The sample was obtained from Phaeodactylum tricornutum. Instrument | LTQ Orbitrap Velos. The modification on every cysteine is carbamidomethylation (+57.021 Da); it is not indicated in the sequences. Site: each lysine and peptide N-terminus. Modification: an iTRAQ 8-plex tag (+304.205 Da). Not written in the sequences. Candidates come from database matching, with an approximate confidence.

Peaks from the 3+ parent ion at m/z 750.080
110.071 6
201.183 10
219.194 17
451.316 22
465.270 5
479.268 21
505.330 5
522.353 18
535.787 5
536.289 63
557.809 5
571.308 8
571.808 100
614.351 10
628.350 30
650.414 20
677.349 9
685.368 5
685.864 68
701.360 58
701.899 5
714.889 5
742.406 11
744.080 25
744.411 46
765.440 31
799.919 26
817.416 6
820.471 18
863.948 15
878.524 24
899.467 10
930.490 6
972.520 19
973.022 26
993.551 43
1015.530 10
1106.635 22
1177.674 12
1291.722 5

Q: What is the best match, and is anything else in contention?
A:
#1 TVVTDHNAIDLDQAK | 0.99

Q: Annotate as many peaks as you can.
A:
110.071  imm H
451.316  y1
479.268  b6++
505.330  b2
522.353  y2
536.289  b7++
571.808  b8++
628.350  b9++
650.414  y3
677.349  b10-NH3++
685.864  b10++
714.889  y10++
742.406  b11++
744.080  parent-H2O+++
744.411  parent-NH3+++
765.440  y4
799.919  b12++
820.471  b5
863.948  b13++
878.524  y5
899.467  b14++
993.551  y6
1106.635  y7
1177.674  y8
1291.722  y9

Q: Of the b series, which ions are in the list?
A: b2, b5, b6, b7, b8, b9, b10, b11, b12, b13 and b14.

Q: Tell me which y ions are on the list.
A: y1, y2, y3, y4, y5, y6, y7, y8, y9 and y10.

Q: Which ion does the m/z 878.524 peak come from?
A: That peak, m/z 878.524, is y5: the last 5 residues (LDQAK), charge 1+.